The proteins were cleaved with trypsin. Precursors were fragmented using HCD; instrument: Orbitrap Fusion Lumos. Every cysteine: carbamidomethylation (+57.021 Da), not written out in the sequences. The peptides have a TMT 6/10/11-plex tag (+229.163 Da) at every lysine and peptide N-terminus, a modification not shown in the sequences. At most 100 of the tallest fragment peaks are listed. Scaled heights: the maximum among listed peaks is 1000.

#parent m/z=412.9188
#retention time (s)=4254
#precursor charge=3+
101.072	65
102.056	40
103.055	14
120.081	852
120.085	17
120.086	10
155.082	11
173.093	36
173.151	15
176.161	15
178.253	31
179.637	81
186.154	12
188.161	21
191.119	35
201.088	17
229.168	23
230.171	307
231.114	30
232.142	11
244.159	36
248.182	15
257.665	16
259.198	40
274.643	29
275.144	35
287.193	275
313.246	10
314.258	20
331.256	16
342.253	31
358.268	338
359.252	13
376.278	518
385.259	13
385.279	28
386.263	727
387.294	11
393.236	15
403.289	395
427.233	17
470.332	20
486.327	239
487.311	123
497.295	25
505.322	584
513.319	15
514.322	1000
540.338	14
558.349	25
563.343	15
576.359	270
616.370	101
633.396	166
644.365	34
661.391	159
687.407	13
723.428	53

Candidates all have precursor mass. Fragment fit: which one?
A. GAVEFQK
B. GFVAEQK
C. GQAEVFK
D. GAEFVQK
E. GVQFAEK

Option E, GVQFAEK. Matched b and y ions stand at 2 for A, 2 for B, 2 for C, 2 for D and 8 for E.

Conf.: confident
Assigned peaks: 376.278 = y1 | 505.322 = y2 | 576.359 = y3 | 723.428 = y4 | 287.193 = b1 | 386.263 = b2 | 514.322 = b3 | 661.391 = b4 | 359.252 = y1-NH3 | 487.311 = y2-H2O | 244.159 = y2-H2O^2 | 558.349 = y3-H2O | 497.295 = b3-NH3 | 644.365 = b4-NH3 | 259.198 = a1 | 358.268 = a2 | 486.327 = a3 | 633.396 = a4 | 173.093 = int(AE-CO) | 201.088 = int(AE) | 101.072 = immonium Q | 102.056 = immonium E | 120.081 = immonium F | 230.171 = intact tag